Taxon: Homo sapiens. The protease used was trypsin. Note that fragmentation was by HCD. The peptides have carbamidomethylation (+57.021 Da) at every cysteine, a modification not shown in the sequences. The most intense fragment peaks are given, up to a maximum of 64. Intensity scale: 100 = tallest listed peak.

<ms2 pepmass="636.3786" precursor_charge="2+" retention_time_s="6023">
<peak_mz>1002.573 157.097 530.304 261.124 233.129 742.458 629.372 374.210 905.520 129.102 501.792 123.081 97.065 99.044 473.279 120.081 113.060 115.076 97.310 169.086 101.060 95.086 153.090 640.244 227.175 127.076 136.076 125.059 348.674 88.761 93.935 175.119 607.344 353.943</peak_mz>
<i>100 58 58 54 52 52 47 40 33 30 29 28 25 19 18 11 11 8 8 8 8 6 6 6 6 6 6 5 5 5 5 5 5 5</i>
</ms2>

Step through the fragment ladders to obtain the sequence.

With m/z 636.3786 and charge 2+, the precursor has a neutral mass of 1270.743 Da.

From the C-terminus, the y series, with water plus one proton (19.018) as its origin:
y1 175.119: +156.101 = R
y3 374.210: +199.091 = a gap, perhaps A + Q
y4 473.279: +99.069 = V
y 629.372: +156.093 = a gap, perhaps R, or G + V
y 905.520: +276.148 = a gap, perhaps L/I + Y
y 1002.573: +97.053 = P
The last y ion falls 269.18 short of MH+, which corresponds to a gap, perhaps L/I + R

b series, read from the N-terminus, starting from a proton (1.007):
b 157.097: +156.090 = a gap, perhaps R, or G + V
b 530.304: +373.207 = an unread stretch
b 742.458: +212.154 = a gap, perhaps L/I + V

The complement of y 1002.573 lies 113.09 from b 157.097: L/I
The complement of y 905.520 lies 163.07 from b 530.304: Y
The complement of y 629.372 lies 113.08 from b 530.304: L/I
The complement of y 629.372 lies 99.07 from b 742.458: V
The complement of y 473.279 lies 57.02 from b 742.458: G

So far the sequence reads [gap 156.090]LPYLVGV[gap 199.091]R, with masses in place of the unread parts. L stands for leucine or isoleucine, which have the same mass.

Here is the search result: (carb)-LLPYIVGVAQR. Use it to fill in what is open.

Gap 156.090 -> (carb)-L (156.090)
Gap 199.091 -> AQ (199.096)
Calculated mass 1270.740 Da; observed 1270.743 Da.

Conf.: confident
Marked peaks:
y1	175.12
y3	374.21
y4	473.28
y6	629.37
y8	905.52
y9	1002.57
y9++	501.79
b1	157.10
b4	530.30
b6	742.46
a1	129.10
internal-PY-CO	233.13
internal-PY	261.12
imm Y	136.08